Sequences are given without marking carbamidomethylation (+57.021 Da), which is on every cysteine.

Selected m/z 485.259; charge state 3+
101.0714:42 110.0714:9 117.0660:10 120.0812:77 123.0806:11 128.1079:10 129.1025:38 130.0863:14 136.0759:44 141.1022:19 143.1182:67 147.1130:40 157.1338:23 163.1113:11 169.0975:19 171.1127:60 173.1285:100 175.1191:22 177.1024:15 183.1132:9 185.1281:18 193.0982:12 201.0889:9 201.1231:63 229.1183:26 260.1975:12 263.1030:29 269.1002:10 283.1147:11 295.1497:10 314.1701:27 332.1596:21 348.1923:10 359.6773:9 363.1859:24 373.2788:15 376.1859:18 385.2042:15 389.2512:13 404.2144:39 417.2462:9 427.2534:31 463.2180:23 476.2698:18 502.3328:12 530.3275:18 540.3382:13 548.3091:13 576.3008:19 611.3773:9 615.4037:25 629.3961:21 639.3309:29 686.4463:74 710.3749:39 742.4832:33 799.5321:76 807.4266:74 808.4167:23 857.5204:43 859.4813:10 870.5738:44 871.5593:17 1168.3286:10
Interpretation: TVFDIAPAYLSEK
Est. probability: 99%
PTMs: none
Elemental formula: C68H104N14O21
Monoisotopic mass: 1452.7500 Da
Bond coverage: 10 of 12
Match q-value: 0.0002
Organism: Anaerostipes caccae
Measured neutral mass: 1452.755 Da
Order not shown by the fragments: T1-V2, S11-E12
Peak labels: 147.1130: y1, 363.1859: y3, 476.2698: y4, 639.3309: y5, 710.3749: y6, 807.4266: y7, 404.2144: y7 2+, 201.1231: b2, 348.1923: b3, 463.2180: b4, 576.3008: b5, 129.1025: y1-H2O, 130.0863: y1-NH3, 183.1132: b2-H2O, 173.1285: a2, 548.3091: a5, 332.1596: int(PAY), 376.1859: int(FDI), 120.0812: immonium F, 136.0759: immonium Y
Apparently also in the isolation window: VAIAEILLK [z=2] - 171.1127: b2, 260.1975: y2, 373.2788: y3, 615.4037: y5, 686.4463: y6, 799.5321: y7

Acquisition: Species listed for the study: Anaerostipes caccae and Pseudoramibacter alactolyticus. Recorded for this sample: material: cells; time: mid-exponential phase. Cleaved with trypsin. For these measurements the instrument was Q Exactive and fragmentation was done by HCD.